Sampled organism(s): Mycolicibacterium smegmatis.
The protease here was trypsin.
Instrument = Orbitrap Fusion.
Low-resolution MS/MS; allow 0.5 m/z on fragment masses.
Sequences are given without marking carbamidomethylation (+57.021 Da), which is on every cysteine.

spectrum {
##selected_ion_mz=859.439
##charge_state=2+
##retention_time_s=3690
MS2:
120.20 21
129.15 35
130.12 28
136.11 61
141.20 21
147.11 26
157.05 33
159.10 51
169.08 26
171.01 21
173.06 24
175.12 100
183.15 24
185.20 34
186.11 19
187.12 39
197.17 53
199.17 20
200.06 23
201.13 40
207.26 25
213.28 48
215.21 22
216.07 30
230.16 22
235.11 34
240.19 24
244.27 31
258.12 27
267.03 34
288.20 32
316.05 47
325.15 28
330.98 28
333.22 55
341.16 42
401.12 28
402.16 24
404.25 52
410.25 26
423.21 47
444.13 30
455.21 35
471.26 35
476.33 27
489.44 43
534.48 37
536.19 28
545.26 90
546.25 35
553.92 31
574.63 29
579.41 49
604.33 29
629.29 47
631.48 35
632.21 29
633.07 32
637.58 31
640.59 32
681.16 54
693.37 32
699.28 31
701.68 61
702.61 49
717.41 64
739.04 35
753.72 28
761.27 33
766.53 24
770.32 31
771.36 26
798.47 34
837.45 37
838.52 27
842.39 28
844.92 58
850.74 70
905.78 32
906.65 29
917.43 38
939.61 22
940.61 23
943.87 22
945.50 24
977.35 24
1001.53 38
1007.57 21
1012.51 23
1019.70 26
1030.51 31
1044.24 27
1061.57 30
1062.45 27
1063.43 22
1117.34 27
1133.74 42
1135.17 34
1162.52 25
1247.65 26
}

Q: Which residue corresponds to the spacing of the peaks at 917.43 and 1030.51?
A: A gap of 113.08 fits leucine or isoleucine (L/I), residue mass 113.08.

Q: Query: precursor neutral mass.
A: The expression (m/z − 1.00728) × 2 evaluates to 1716.863 Da.

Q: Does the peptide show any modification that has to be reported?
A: Negative.

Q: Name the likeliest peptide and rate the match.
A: VTDRESLAEAIEAASR - secure

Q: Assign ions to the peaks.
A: {"175.12": "y1", "333.22": "y3", "404.25": "y4", "717.41": "y7", "917.43": "y9", "1030.51": "y10", "201.13": "b2", "316.05": "b3", "1001.53": "b9", "1012.51": "y10-18", "183.15": "b2-18", "455.21": "b4-17", "173.06": "a2", "288.20": "a3", "850.74": "p-18^2"}

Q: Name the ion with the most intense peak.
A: m/z 175.12 = y1; the last residue (R), charge 1+.

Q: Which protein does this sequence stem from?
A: Pyruvate carboxylase (pca, I7G857), residues 171 to 186.

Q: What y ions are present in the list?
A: y1, y3, y4, y7, y9 and y10.

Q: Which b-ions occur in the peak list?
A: b2, b3 and b9.